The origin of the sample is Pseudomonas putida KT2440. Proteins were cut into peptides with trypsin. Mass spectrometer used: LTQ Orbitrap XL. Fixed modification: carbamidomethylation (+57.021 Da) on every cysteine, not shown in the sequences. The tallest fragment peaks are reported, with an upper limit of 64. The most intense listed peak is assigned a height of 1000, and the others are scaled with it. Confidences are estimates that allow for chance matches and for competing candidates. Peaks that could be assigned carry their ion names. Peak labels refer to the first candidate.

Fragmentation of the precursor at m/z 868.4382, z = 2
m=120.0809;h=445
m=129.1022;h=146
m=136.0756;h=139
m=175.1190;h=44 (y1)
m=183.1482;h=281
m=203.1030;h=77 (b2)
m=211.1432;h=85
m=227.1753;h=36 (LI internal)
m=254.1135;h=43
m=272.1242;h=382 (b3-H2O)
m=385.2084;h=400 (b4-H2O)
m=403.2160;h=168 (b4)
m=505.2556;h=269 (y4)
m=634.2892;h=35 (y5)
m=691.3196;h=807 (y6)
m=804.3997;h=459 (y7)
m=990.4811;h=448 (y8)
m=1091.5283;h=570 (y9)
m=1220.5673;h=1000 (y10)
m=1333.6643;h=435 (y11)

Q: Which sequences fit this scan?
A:
#1 TTSLIETWLGEGLCR (99%)

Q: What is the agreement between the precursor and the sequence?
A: Referenced to the computed m/z of 868.4378, the error is +0.4 ppm.

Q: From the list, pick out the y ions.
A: y1, y4, y5, y6, y7, y8, y9, y10 and y11.

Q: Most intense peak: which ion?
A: The signal at m/z 1220.5673 is annotated y10: the last 10 residues (ETWLGEGLCR), charge 1+.